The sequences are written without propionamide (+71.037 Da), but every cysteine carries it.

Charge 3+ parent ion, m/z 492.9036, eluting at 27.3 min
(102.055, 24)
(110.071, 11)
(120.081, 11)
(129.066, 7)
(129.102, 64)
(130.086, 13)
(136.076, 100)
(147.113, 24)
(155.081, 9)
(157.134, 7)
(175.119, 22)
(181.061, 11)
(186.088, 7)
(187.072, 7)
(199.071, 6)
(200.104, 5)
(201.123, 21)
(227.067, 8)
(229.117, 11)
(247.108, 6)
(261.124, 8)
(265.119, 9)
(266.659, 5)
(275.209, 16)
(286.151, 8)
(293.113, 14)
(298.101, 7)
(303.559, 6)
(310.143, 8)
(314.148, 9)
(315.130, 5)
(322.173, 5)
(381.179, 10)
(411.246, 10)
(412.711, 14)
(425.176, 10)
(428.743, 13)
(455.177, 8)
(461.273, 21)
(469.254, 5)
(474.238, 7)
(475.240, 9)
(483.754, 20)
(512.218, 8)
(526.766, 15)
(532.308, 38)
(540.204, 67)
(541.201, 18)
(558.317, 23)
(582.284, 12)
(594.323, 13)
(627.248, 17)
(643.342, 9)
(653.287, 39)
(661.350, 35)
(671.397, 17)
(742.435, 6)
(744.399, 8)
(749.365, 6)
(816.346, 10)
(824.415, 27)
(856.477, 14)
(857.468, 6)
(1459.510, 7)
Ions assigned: {"147.113": "y1", "275.209": "y2", "461.273": "y4", "532.308": "y5", "266.659": "y5 2+", "661.350": "y6", "824.415": "y7", "412.711": "y7 2+", "469.254": "y8 2+", "315.130": "b3", "540.204": "b5", "653.287": "b6", "816.346": "b7", "129.102": "y1-H2O", "130.086": "y1-NH3", "643.342": "y6-H2O", "322.173": "y6-H2O 2+", "227.067": "b2-NH3", "298.101": "b3-NH3", "425.176": "b4-H2O", "129.066": "int AG", "187.072": "int DA", "200.104": "int AQ", "265.119": "int YE-CO", "293.113": "int YE", "102.055": "imm. E", "136.076": "imm. Y"}
Peptide: QDAQD(-h2o)LYEAGEKK, likely
Measured neutral mass: 1475.689 Da

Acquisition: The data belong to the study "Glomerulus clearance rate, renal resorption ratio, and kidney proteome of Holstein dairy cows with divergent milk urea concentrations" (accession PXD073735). Species sampled: Bos taurus. Recorded for this sample: strain: German Holstein; material: kidney cortex and medulla; medium: total mixed ration, 15% crude protein. Digest: trypsin. Instrument used: Q Exactive HF.